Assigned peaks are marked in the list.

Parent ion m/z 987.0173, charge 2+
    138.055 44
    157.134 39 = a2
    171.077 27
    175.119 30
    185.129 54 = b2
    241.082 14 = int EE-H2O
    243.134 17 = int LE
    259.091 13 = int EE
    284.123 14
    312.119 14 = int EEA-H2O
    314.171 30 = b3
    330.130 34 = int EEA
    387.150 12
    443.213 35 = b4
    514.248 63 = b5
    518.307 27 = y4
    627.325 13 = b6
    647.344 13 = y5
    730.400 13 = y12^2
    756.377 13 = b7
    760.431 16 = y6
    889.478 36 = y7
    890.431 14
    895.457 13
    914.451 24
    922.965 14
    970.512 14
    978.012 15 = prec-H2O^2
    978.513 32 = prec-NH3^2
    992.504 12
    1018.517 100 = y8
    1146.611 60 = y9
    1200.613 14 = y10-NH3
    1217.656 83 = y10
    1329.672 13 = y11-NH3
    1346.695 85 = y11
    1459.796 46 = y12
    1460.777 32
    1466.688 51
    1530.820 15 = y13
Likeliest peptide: ALEEALEAKEELERTNK
Assignment confidence: confident
PTMs: none | Calculated monoisotopic mass: 1972.0113 Da | Error: +4.4 ppm | Backbone bonds with an ion: 12 of 16 | Source protein: Myosin-11 (MYH11, P35749) | Protein positions: 1491-1507 | Organism: Homo sapiens | Observed mass: 1972.020 Da | Residues the ladder does not order: A1-L2, R14-K17

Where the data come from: The sample material stems from Homo sapiens. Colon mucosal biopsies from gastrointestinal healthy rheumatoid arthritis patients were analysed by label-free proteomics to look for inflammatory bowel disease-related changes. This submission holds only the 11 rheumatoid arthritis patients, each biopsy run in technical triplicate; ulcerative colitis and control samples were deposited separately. Recorded for this sample: material: colon mucosa biopsy; clinical group: rheumatoid arthritis, gastrointestinal healthy; method: label-free LC-MS/MS, Q Exactive Plus, positive DDA. Peptides were generated by digestion with trypsin. Spectra were acquired by HCD fragmentation.